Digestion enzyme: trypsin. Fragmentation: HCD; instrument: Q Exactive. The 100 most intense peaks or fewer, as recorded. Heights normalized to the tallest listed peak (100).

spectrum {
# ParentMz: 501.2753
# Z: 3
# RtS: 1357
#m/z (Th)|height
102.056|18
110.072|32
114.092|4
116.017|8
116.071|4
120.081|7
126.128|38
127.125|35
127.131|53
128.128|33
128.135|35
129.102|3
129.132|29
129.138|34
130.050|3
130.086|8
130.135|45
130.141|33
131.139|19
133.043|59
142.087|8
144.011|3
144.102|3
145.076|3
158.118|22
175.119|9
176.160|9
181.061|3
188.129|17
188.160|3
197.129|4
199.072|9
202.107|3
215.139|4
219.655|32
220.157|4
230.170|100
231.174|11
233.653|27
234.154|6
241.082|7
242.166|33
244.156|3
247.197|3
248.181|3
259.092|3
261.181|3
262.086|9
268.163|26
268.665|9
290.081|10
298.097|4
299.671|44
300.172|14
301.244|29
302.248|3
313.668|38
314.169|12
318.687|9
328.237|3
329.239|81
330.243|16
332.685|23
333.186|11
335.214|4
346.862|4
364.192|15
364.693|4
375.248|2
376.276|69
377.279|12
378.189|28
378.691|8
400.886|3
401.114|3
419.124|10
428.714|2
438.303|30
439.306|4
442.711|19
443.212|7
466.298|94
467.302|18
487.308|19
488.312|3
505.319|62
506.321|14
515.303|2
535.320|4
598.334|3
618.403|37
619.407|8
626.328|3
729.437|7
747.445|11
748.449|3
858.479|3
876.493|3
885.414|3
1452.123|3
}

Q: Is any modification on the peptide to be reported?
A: Yes. Modification entry: a TMT 6/10/11-plex tag on the N-terminus, carbamidomethylation on C3 and a TMT 6/10/11-plex tag on K8.

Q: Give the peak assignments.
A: 376.276 is y1, 505.319 is y2, 618.403 is y3, 747.445 is y4, 876.493 is y5, 329.239 is b1, 466.298 is b2, 233.653 is b2^2, 626.328 is b3, 313.668 is b3^2, 378.189 is b4^2, 442.711 is b5^2, 487.308 is y2-H2O, 244.156 is y2-H2O^2, 729.437 is y4-H2O, 858.479 is y5-H2O, 301.244 is a1, 438.303 is a2, 598.334 is a3, 241.082 is int(EE-H2O), 259.092 is int(EE), 262.086 is int(C[Carbamidomethyl]E-CO), 290.081 is int(C[Carbamidomethyl]E), 298.097 is int(HC[Carbamidomethyl]), 401.114 is int(C[Carbamidomethyl]EE-H2O), 419.124 is int(C[Carbamidomethyl]EE), 102.056 is immonium E, 110.072 is immonium H, 133.043 is immonium C(cam), 230.170 is tag ion, 126.128 is reporter ion, 127.125 is reporter ion, 127.131 is reporter ion, 128.128 is reporter ion, 128.135 is reporter ion, 129.132 is reporter ion, 129.138 is reporter ion, 130.135 is reporter ion, 130.141 is reporter ion, 131.139 is reporter ion, 231.174 is tag ion isotope, 234.154 is b2^2 isotope, 302.248 is a1 isotope, 314.169 is b3^2 isotope, 330.243 is b1 isotope, 377.279 is y1 isotope, 378.691 is b4^2 isotope, 439.306 is a2 isotope, 443.212 is b5^2 isotope, 467.302 is b2 isotope, 488.312 is y2-H2O isotope, 506.321 is y2 isotope, 619.407 is y3 isotope, 748.449 is y4 isotope

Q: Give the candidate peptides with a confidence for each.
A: [TMT6plex]-VHC[Carbamidomethyl]EELEK[TMT6plex]
Match probability: 99%

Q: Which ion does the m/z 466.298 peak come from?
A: The peak at m/z 466.298 is the ion b2, which here means the first 2 residues (VH), charge 1+.